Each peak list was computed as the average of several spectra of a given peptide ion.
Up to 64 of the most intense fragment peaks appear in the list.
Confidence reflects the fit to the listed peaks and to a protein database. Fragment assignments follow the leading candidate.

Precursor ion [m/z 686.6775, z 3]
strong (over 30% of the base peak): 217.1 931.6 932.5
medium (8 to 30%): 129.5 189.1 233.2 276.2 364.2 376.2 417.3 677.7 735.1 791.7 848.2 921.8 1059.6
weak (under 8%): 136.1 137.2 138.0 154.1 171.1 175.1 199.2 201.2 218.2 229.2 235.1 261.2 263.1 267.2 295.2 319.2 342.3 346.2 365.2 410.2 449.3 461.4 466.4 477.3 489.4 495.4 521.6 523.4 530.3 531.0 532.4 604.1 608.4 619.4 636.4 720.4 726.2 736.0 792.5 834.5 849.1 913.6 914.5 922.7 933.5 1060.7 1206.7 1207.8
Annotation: y1 = 175.1, a2 = 189.1, b2-H2O = 199.2, b2 = 217.1, b3-H2O = 346.2, b3 = 364.2, b3 M+1 = 365.2, y3 = 417.3, a4 = 449.3, y8 2+ = 466.4, b4 = 477.3, y9 2+ = 530.3, y4 = 532.4, y5 = 619.4, y11 2+ = 677.7, y12 2+ = 735.1, y13 2+ = 791.7, y14 2+ = 848.2, y15 2+ = 921.8, y8 = 931.6, y8 M+1 = 932.5, y9 = 1059.6, y9 M+1 = 1060.7
Assignment: SEFLLDFFKPNTSDLER 99%
Molecular formula: C94H140N22O30; Intensity explained: 65%; Cleavages seen: 11 of 16; Order not fixed by the main ion series: S1-E2, P10-T12, L15-E16

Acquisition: Organism(s): Zea mays. Tandem mass spectra were obtained by HCD. Expect fragment mass errors of up to 0.5 m/z.